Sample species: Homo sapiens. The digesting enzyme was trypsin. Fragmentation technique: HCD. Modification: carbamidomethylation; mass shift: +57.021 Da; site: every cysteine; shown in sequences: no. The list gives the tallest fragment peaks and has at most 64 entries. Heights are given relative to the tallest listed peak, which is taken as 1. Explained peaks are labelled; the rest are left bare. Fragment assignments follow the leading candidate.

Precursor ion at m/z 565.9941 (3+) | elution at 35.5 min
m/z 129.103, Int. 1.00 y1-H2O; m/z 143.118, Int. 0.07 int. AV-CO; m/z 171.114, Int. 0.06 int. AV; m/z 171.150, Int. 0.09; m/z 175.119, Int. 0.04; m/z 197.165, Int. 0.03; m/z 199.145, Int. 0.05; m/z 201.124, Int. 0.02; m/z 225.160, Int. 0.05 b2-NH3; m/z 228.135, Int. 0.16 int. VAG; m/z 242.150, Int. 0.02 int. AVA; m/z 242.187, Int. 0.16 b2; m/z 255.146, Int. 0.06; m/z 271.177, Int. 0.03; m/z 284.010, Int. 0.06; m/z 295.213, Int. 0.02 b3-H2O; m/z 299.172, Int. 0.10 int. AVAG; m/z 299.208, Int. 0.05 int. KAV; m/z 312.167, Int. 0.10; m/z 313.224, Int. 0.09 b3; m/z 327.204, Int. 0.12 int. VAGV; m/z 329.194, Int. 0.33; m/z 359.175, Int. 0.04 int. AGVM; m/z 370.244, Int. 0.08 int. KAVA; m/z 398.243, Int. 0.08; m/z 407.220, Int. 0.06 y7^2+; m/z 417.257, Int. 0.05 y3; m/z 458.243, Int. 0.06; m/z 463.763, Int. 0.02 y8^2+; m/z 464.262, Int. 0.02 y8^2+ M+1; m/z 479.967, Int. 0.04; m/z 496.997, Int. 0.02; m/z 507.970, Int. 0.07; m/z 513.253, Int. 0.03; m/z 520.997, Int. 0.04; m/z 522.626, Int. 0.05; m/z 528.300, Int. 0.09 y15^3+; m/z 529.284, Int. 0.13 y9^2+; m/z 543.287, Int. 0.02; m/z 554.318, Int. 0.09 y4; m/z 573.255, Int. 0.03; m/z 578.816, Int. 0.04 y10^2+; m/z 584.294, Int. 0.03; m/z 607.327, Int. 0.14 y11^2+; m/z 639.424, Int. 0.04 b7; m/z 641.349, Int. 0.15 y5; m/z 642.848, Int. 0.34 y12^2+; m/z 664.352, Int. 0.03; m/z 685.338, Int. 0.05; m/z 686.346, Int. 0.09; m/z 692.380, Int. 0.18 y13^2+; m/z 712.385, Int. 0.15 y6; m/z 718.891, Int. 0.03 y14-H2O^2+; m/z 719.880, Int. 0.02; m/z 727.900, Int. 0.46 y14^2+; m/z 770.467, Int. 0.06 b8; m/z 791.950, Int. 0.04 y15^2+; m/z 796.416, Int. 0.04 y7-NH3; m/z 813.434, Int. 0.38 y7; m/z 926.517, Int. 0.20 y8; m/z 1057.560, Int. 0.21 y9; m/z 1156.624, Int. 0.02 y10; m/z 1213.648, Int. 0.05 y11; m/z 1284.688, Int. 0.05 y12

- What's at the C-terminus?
  Lysine, K.

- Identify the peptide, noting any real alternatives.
  LKAVAGVMITASHNRK
Reliability: confident, 99%